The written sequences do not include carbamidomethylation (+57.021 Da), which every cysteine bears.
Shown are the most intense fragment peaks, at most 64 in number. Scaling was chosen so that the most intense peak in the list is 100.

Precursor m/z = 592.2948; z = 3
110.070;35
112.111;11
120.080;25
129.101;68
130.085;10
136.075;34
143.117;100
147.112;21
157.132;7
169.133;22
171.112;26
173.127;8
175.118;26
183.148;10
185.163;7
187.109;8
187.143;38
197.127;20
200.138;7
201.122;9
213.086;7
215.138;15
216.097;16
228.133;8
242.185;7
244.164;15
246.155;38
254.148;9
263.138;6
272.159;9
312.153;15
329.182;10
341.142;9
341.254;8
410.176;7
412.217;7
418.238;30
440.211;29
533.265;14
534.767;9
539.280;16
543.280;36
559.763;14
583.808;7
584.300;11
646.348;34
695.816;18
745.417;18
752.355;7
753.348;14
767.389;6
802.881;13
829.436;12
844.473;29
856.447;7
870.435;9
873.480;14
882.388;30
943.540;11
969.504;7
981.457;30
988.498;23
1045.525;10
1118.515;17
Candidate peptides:
1) GITINSAHVEYQTDAR [99%]
Calculated monoisotopic mass: 1773.8646 Da; Error: -1.1 ppm; Share of listed intensity explained: 39%; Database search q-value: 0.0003; Precursor neutral mass: 1773.863 Da; Residues whose order the peaks leave open: G1-I2, N5-A7, Y11-D14
Identified fragments:
- 110.070: Imm-H
- 136.075: Imm-Y
- 143.117: a2
- 171.112: b2
- 175.118: y1
- 244.164: a3
- 246.155: y2
- 254.148: b3-H2O
- 272.159: b3
- 329.182: internal TIN
- 410.176: internal NSAH
- 559.763: y9^2
- 695.816: y12^2
- 752.355: y13^2
- 753.348: y6
- 802.881: y14^2
- 882.388: y7
- 981.457: y8
- 1118.515: y9

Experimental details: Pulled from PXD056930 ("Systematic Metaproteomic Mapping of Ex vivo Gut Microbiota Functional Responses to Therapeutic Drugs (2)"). Sample details: organism: human gut metagenome; material: feces (ex vivo cultured gut microbiota). Digest: trypsin. Fragment spectra were generated by HCD and measured on Orbitrap Exploris 480.